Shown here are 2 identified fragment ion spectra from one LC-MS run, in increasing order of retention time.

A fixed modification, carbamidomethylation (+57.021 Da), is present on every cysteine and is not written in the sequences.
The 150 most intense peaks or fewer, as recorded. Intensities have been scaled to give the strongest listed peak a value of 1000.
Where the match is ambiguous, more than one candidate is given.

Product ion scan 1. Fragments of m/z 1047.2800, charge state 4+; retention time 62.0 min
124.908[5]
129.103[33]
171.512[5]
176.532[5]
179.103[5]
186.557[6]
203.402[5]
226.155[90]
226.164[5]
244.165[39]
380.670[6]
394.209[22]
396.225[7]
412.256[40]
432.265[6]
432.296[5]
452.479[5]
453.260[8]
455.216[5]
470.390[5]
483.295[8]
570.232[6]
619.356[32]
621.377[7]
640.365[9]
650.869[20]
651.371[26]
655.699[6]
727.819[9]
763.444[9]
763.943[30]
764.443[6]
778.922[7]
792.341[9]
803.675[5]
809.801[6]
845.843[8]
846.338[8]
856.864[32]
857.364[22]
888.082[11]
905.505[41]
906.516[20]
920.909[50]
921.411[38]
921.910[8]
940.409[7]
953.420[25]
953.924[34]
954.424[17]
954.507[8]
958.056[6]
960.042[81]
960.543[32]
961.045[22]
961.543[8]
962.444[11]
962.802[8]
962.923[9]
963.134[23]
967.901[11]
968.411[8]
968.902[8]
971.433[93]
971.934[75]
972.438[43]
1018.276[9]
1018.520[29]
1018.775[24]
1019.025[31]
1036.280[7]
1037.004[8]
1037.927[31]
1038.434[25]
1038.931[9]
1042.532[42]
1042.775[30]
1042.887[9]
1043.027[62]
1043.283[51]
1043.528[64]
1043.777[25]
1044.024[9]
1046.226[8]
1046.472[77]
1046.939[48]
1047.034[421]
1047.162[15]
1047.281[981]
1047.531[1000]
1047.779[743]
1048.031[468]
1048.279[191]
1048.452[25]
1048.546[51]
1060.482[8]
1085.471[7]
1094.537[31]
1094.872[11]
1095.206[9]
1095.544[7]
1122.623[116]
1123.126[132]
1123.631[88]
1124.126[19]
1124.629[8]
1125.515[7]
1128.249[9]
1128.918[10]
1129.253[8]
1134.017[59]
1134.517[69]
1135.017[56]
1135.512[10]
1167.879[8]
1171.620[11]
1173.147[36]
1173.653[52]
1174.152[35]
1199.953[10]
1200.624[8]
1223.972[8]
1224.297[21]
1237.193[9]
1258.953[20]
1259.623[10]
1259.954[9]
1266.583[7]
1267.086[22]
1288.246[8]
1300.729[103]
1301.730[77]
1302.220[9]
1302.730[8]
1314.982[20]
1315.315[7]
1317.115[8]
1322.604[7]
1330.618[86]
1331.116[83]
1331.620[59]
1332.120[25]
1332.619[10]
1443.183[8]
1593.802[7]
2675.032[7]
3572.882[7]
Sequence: DGTGWASKQEQHEEEKTPEVPPAQPKPGVAAPPEVAPAPK as its M+1 isotope
Chance of being right: 90%
Taxon: Homo sapiens
Explained peaks: 244.165 (y2); 412.256 (y4); 483.295 (y5); 905.505 (y9); 453.260 (y9^2+); 1300.729 (y14); 650.869 (y14^2+); 763.444 (y16^2+); 960.042 (y20^2+); 640.365 (y20^3+); 1122.623 (y23^2+); 1173.147 (y24^2+); 1237.193 (y25^2+); 1128.249 (y32^3+); 1199.953 (y34^3+); 1018.276 (y39^4+); 1060.482 (b10); 727.819 (b13^2+); 792.341 (b14^2+); 856.864 (b15^2+); 920.909 (b16^2+); 971.433 (b17^2+); 1134.017 (b20^2+); 1266.583 (b23^2+); 1330.618 (b24^2+); 1443.183 (b26^2+); 129.103 (y1-H2O); 226.155 (y2-H2O); 396.225 (y8-NH3^2+); 570.232 (b6-H2O); 962.923 (b17-NH3^2+); 1125.515 (b20-NH3^2+); 1042.775 (precursor-NH3^4+); 1047.034 (precursor^4+); 394.209 (int PPAQ); 619.356 (int PPAQPK); 651.371 (y14^2+ 13C); 763.943 (y16^2+ 13C); 764.443 (y16^2+ 13C2); 857.364 (b15^2+ 13C); 906.516 (y9 13C); 921.411 (b16^2+ 13C); 921.910 (b16^2+ 13C2); 960.543 (y20^2+ 13C); 961.045 (y20^2+ 13C2); 961.543 (y20^2+ 13C3); 971.934 (b17^2+ 13C); 972.438 (b17^2+ 13C2); 1018.520 (y39^4+ 13C); 1018.775 (y39^4+ 13C2); 1019.025 (y39^4+ 13C3); 1043.027 (precursor-NH3^4+ 13C); 1043.283 (precursor-NH3^4+ 13C2); 1043.528 (precursor-NH3^4+ 13C3); 1047.281 (precursor^4+ 13C); 1047.531 (precursor^4+ 13C2); 1047.779 (precursor^4+ 13C3); 1123.126 (y23^2+ 13C); 1123.631 (y23^2+ 13C2); 1124.126 (y23^2+ 13C3); 1134.517 (b20^2+ 13C); 1135.017 (b20^2+ 13C2); 1135.512 (b20^2+ 13C3); 1173.653 (y24^2+ 13C); 1174.152 (y24^2+ 13C2); 1267.086 (b23^2+ 13C); 1301.730 (y14 13C); 1302.730 (y14 13C2); 1331.116 (b24^2+ 13C); 1331.620 (b24^2+ 13C2); 1332.120 (b24^2+ 13C3)

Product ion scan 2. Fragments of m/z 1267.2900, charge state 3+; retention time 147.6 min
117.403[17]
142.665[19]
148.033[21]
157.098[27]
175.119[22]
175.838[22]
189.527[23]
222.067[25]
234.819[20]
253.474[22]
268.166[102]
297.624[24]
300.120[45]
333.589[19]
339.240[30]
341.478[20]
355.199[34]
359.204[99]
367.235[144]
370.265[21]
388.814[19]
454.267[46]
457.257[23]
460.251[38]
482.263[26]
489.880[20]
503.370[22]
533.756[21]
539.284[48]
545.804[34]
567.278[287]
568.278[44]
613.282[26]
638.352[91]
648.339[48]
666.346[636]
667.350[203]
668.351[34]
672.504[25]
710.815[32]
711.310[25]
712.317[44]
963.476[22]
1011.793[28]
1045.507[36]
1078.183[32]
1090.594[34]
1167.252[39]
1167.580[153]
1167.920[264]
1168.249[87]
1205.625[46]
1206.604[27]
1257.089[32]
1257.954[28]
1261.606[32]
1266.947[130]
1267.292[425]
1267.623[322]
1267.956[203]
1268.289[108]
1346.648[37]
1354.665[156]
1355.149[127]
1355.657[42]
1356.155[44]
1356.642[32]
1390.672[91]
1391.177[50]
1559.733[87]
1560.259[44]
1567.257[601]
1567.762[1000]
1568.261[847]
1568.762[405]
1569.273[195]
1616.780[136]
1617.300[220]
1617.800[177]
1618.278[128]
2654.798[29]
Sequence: SPDPGIVPQEAPVGNSLSELSEENFDGKFANLTPSR as its M+1 isotope
Chance of being right: 90%
Taxon: Homo sapiens
Explained peaks: 175.119 (y1); 359.204 (y3); 460.251 (y4); 1090.594 (y10); 545.804 (y10^2+); 1205.625 (y11); 1354.665 (y25^2+); 1567.257 (y29^2+); 1616.780 (y30^2+); 1167.252 (y33^3+); 300.120 (b3); 567.278 (b6); 666.346 (b7); 648.339 (b7-H2O); 157.098 (a2); 539.284 (a6); 638.352 (a7); 1266.947 (precursor^3+); 268.166 (int PGI); 367.235 (int PGIV); 568.278 (b6 13C); 667.350 (b7 13C); 668.351 (b7 13C2); 1167.580 (y33^3+ 13C); 1167.920 (y33^3+ 13C2); 1168.249 (y33^3+ 13C3); 1267.292 (precursor^3+ 13C); 1267.623 (precursor^3+ 13C2); 1267.956 (precursor^3+ 13C3); 1567.762 (y29^2+ 13C); 1568.261 (y29^2+ 13C2); 1568.762 (y29^2+ 13C3)

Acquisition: The sample under study is from Homo sapiens. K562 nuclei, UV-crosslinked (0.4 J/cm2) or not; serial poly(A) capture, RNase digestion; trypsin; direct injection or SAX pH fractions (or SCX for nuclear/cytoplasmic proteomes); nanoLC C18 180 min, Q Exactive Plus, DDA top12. Sample conditions: strain: K562; material: cytoplasmic fraction; extract: total protein; method: nanoLC-MS/MS Q Exactive Plus, data-dependent. Digest: trypsin. How were the ions fragmented? By HCD.